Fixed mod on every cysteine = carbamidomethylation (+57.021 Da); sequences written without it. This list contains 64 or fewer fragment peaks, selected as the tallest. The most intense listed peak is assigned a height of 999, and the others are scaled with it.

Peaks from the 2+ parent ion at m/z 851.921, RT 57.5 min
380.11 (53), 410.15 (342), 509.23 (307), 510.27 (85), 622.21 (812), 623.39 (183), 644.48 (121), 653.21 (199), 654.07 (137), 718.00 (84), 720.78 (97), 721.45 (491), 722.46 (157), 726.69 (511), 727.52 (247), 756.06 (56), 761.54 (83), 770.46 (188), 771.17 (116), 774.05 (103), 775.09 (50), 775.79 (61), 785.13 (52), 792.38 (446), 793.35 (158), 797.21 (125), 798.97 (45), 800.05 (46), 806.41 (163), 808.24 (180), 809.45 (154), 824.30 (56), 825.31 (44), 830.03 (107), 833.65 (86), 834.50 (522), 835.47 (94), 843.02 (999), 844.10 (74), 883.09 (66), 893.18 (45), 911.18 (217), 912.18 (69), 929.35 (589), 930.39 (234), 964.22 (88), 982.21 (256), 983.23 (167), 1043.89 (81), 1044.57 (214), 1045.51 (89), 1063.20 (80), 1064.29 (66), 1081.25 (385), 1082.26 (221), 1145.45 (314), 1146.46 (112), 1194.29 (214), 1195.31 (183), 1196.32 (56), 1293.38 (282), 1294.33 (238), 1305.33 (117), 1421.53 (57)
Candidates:
1) YSFCTDHAVLVQTR(+6) | 0.99
Mods: a heavy SILAC label on R14
Calculated monoisotopic mass: 1701.8240 Da
Measured neutral mass: 1701.827 Da
Residues whose order the peaks leave open: T13-R14
Peak assignments:
410.15 y3 +QTR(+6)
509.23 y4 +V
622.21 y5 +L
721.45 y6 +V
792.38 y7 +A
929.35 y8 +H
1044.57 y9 +D
1145.45 y10 +T
1305.33 y11 +C
653.21 y11^2
726.69 y12^2 +F
770.46 y13^2 +S
774.05 b6
911.18 b7 +H
982.21 b8 +A
1081.25 b9 +V
1194.29 b10 +L
1293.38 b11 +V
1421.53 b12 +Q
380.11 b3-18
756.06 b6-18
893.18 b7-18
964.22 b8-18
1063.20 b9-18
883.09 a7
843.02 prec-18^2
510.27 y4+i
623.39 y5+i
722.46 y6+i
775.09 b6+i
793.35 y7+i
912.18 b7+i
930.39 y8+i
983.23 b8+i
1045.51 y9+i
1064.29 b9-18+i
1082.26 b9+i
1146.46 y10+i
1195.31 b10+i
1294.33 b11+i

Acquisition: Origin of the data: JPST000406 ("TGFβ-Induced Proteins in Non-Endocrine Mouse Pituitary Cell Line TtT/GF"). Biological source: Mus musculus. Recorded for this sample: strain: TtT/GF; material: cultured cells; silac mix: vehicle (light) and TGFβ (heavy); fraction: fraction 15. The proteins underwent trypsin digestion. Acquired on LTQ Orbitrap. Fragments were measured at unit resolution, so match them within 0.5 m/z.